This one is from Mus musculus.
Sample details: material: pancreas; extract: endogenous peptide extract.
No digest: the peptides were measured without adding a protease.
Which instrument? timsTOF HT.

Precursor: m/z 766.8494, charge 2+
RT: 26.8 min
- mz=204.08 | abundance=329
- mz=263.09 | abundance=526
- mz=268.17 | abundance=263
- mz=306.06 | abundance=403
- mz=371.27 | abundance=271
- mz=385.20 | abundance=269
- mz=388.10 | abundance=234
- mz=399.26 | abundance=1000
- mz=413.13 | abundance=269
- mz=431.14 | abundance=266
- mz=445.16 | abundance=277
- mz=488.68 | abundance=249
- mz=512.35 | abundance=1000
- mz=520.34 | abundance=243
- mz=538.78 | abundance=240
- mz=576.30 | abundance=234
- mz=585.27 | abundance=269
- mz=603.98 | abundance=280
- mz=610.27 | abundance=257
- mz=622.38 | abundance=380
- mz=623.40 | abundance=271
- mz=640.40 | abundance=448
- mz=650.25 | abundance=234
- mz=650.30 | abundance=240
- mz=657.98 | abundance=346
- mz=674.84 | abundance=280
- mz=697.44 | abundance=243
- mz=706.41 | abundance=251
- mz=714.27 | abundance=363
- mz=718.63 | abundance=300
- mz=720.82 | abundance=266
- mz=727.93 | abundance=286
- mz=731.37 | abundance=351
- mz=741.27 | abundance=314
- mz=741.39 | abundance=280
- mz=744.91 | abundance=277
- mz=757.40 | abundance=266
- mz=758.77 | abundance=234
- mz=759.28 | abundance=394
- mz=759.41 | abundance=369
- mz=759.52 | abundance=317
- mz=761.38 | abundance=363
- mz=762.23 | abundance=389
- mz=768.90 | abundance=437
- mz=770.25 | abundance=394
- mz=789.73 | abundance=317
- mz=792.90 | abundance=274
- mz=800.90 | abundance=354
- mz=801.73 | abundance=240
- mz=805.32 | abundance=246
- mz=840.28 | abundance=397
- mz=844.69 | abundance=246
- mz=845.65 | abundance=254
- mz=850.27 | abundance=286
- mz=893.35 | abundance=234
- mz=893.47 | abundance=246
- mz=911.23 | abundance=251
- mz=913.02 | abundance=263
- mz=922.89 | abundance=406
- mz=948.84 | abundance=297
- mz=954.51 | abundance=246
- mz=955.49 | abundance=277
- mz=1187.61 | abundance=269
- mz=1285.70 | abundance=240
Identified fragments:
- 263.09: y2 +ED
- 399.26: b4
- 512.35: b5 +L
- 640.40: b6 +Q
- 697.44: b7 +G
- 955.49: b9 +EE
- 431.14: y4-H2O
- 268.17: b3-H2O
- 622.38: b6-H2O
- 371.27: a4
- 445.16: internal-GEEE
Best hit: ATLLLQGEEEGEED, 90%
Modifications: none
Elemental formula: C63H101N15O29
Theoretical neutral mass: 1531.6890 Da
Precursor mass error: -3.1 ppm
Bonds covered: 6 of 13
Source protein: Transcriptional activator protein Pur-alpha (Pura, P42669)
Location: 308-321
Taxon: Mus musculus
Observed mass: 1531.684 Da